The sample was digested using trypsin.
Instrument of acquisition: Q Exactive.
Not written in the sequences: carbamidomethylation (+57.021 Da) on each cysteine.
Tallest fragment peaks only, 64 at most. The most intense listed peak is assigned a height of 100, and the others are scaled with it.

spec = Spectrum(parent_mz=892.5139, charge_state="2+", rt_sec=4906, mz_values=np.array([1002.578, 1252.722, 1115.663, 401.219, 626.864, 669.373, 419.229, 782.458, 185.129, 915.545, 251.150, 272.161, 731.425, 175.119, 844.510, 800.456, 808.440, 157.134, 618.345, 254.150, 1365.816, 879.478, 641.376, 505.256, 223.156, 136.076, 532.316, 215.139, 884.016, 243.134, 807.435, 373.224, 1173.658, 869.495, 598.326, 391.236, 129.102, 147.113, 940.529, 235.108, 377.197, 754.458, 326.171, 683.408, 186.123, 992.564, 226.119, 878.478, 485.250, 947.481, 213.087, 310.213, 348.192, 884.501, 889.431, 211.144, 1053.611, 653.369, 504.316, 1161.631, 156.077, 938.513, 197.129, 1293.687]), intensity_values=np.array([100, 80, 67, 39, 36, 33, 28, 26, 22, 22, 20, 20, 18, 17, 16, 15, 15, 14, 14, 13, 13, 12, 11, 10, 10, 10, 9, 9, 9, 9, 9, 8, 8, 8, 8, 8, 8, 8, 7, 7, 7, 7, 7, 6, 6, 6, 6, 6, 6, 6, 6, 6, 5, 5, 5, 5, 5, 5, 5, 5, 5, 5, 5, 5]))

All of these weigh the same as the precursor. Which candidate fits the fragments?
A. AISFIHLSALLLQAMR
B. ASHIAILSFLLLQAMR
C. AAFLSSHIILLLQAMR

A, which is AISFIHLSALLLQAMR. Compare the matched b and y ions: 23 for A, 8 for B and 8 for C.

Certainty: 0.99
Assignments:
a2+ 157.134
y1+ 175.119
b2+ 185.129
internal IH-CO 223.156
internal SF 235.108
internal IH 251.150
b3-H2O+ 254.150
b3+ 272.161
internal ISF 348.192
y3+ 377.197
a4+ 391.236
b4-H2O+ 401.219
b4+ 419.229
internal SFIH 485.250
a5+ 504.316
y4+ 505.256
b5+ 532.316
y5+ 618.345
y11++ 626.864
a6+ 641.376
b6+ 669.373
y12++ 683.408
y6+ 731.425
a7+ 754.458
b7+ 782.458
y14++ 800.456
y7+ 844.510
b8+ 869.495
y8+ 915.545
b9+ 940.529
y9+ 1002.578
b10+ 1053.611
y10+ 1115.663
y11+ 1252.722
y12+ 1365.816